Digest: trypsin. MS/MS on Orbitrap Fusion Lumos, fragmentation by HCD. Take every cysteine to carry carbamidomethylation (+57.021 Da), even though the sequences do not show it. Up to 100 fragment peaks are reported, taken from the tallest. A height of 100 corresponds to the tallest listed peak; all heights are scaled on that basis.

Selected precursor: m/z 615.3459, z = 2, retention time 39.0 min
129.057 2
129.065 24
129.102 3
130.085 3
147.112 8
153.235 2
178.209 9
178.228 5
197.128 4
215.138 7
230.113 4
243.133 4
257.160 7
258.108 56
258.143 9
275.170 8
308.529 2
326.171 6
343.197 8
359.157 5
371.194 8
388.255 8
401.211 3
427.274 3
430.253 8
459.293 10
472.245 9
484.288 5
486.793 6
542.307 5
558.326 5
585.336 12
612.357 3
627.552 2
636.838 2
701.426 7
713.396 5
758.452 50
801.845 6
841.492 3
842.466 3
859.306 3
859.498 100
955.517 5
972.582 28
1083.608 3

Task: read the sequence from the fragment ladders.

A neutral mass of 1228.677 Da follows from the precursor at m/z 615.3459 with charge 2+.

y series, read from the C-terminus, beginning at water plus a proton (19.018):
y1 147.112: +128.094 = K
y2 275.170: +128.058 = Q
y3 388.255: +113.085 = L/I
y4 459.293: +71.038 = A
y ion 701.426: +242.133 = a gap consistent with E + L/I, or K + N
y ion 758.452: +57.026 = G
y ion 859.498: +101.046 = T
y ion 972.582: +113.084 = L/I
Spacing between the final y ion and MH+: 257.10 = a gap consistent with A + W, or C(+57.02) + P, or E + Q

b series, read from the N-terminus, starting from a proton (1.007):
b ion 129.065: +128.058 = a gap consistent with Q, or A + G
b ion 258.108: +129.043 = E
b ion 371.194: +113.086 = L/I
b ion 472.245: +101.051 = T
b ion 955.517: +483.272 = a gap of unknown composition
The gap from the last b ion to the whole peptide (MH+, less water) is 256.16, which corresponds to a gap consistent with K + Q

The steps fix (128.058 Da)ELTG(242.133 Da)ALQK, where a mass stands for residues that they leave open. I and L are not distinguished.

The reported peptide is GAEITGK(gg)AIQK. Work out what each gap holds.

GA accounts for the 128.058 gap (calc. 128.059).
K(gg) accounts for the 242.133 gap (calc. 242.138).
Peptide mass: 1228.678 Da (calculated).

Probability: 99%
Peak labels:
y_1 +K 147.112
y_2 +Q 275.170
y_3 +I 388.255
y_4 +A 459.293
y_5 +K(gg) 701.426
y_6 +G 758.452
y_7 +T 859.498
y_7++ 430.253
y_8 +I 972.582
y_8++ 486.793
b_2 +GA 129.065
b_3 +E 258.108
b_4 +I 371.194
b_5 +T 472.245
b_9 955.517
y_1-H2O 129.102
y_1-NH3 130.085
y_2-H2O 257.160
y_2-NH3 258.143
y_7-H2O 841.492
y_7-NH3 842.466
y_9-H2O 1083.608
y_9-H2O++ 542.307
a_3 230.113
a_4 343.197
IT-H2O internal 197.128
IT internal 215.138
EI internal 243.133
TGK(gg) internal 401.211
GK(gg)AI internal 484.288